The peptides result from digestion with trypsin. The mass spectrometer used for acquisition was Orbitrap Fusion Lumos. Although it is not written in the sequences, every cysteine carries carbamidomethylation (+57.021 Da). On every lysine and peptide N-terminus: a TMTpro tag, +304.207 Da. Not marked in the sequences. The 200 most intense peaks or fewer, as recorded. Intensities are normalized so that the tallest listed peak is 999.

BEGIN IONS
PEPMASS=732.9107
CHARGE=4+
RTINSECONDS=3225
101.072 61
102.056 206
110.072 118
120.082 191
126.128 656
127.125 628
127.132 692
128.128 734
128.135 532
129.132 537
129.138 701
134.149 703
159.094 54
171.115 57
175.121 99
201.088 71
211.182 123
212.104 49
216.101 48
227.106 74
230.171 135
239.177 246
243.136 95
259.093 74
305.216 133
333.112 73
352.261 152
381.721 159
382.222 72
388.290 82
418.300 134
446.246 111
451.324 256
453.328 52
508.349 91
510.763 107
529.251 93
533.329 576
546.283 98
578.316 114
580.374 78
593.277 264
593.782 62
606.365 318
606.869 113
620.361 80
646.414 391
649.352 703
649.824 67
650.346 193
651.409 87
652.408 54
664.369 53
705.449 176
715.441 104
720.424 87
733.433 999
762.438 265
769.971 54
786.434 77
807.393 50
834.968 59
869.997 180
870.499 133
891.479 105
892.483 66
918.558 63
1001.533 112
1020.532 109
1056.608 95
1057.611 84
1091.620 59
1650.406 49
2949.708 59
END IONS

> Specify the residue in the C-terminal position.
Lysine, written K.

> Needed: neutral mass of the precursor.
Using (m/z − 1.00728) × 4, the mass is 2927.614 Da.

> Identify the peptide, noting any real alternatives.
SDAALEEAVAEVLDHRPIEQK (0.90)

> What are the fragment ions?
imm(Q): 101.07
imm(E): 102.06
imm(H): 110.07
tag reporter: 126.13
tag reporter: 127.13
tag reporter: 127.13
tag reporter: 128.13
tag reporter: 128.14
tag reporter: 129.13
tag reporter: 129.14
tag reporter: 134.15
intact tag: 305.22
y1: 451.32
b3: 578.32
y7++: 606.37
y7++ 13C: 606.87
b4: 649.35
y9++: 720.42
b5: 762.44
y12++: 870.00
y12++ 13C: 870.50
b6: 891.48
b6 13C: 892.48
y5: 918.56
b7: 1020.53

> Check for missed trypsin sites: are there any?
It has none.

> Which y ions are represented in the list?
y1, y5, y7, y9 and y12.

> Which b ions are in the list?
b3, b4, b5, b6 and b7.

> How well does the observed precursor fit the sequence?
With a calculated m/z of 732.9035, the error comes to +9.8 ppm.